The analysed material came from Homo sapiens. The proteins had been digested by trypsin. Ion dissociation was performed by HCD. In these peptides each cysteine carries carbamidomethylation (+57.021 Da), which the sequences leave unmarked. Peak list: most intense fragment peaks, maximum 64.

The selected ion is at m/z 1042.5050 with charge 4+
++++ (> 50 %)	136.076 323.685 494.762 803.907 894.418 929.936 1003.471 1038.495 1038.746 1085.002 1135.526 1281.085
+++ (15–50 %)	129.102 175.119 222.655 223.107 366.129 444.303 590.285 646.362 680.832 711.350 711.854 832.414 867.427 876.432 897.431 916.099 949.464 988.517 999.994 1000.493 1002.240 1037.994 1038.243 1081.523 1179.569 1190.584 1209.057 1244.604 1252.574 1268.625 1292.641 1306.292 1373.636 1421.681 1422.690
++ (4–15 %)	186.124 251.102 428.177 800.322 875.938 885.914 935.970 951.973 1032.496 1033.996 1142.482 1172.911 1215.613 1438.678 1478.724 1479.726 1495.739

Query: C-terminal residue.
The residue is arginine (R).

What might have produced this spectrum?
YSDASKLREEIEGKGSFTYFAPSNEAWDNLDSDIRR
ID confidence: 0.90

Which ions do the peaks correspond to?
y1 (175.119), y3 (444.303), y3²⁺ (222.655), y5 (646.362), y5²⁺ (323.685), y8 (988.517), y8²⁺ (494.762), y11²⁺ (680.832), y15²⁺ (894.418), y16²⁺ (929.936), y17²⁺ (1003.471), y18²⁺ (1085.002), y19²⁺ (1135.526), y20²⁺ (1209.057), y21²⁺ (1252.574), y22²⁺ (1281.085), y24²⁺ (1373.636), y24³⁺ (916.099), y34³⁺ (1306.292), b2 (251.102), b3 (366.129), b10 (1179.569), b10²⁺ (590.285), b11 (1292.641), b12 (1421.681), b12²⁺ (711.350), b14²⁺ (803.907), b15²⁺ (832.414), b16²⁺ (875.938), b17²⁺ (949.464), b18²⁺ (999.994), b19²⁺ (1081.523), b21²⁺ (1190.584), b16-NH3²⁺ (867.427), a2 (223.107), precursor-H2O⁴⁺ (1037.994), precursor-NH3⁴⁺ (1038.243), internal GK (186.124), internal PSNE (428.177), immonium Y (136.076), b12²⁺ iso1 (711.854), b16²⁺ iso1 (876.432), b18²⁺ iso1 (1000.493), precursor-NH3⁴⁺ iso1 (1038.495), precursor-NH3⁴⁺ iso2 (1038.746), b12 iso1 (1422.690)

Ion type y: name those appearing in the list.
y1, y3, y5, y8, y11, y15, y16, y17, y18, y19, y20, y21, y22, y24 and y34.

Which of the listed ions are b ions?
b2, b3, b10, b11, b12, b14, b15, b16, b17, b18, b19 and b21.

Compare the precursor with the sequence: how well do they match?
Calc. m/z 1042.4977, error +7.0 ppm.

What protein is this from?
Periostin (POSTN, Q15063), residues 116 to 151.